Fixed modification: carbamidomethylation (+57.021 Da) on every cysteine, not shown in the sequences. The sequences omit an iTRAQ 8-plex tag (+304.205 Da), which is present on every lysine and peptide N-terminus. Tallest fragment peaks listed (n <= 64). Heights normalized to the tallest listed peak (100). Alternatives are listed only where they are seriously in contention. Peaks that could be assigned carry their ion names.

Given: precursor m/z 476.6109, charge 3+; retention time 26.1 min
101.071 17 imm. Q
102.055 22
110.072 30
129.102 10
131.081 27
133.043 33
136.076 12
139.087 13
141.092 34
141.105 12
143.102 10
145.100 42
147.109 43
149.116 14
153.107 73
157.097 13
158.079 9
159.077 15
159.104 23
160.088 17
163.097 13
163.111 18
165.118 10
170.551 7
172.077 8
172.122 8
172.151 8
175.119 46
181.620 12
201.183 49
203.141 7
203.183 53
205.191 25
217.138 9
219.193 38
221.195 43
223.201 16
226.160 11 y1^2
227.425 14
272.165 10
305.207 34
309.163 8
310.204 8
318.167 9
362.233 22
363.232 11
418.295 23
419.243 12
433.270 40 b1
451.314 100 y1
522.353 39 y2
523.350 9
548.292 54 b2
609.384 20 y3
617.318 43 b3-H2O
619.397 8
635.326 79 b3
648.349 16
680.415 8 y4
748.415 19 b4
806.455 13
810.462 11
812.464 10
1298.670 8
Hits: {"QDSLASAK": "99%"}
Modified residues: only the fixed ones; Formula: C47[13C]14H106N16[15N]2O20; Calculated monoisotopic mass: 1426.8241 Da; Precursor mass error: -9.3 ppm; Explained intensity: 29%; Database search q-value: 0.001; Order not fixed by the main ion series: none

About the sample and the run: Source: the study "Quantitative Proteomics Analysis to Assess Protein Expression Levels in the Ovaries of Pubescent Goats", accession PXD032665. The sample analysed here came from Capra hircus. Conditions of this sample: strain: Anhui white goat; material: ovary; itraq mix: prepubertal and pubertal ovaries. Proteins were subjected to digestion with trypsin. Note that the instrument was Q Exactive HF.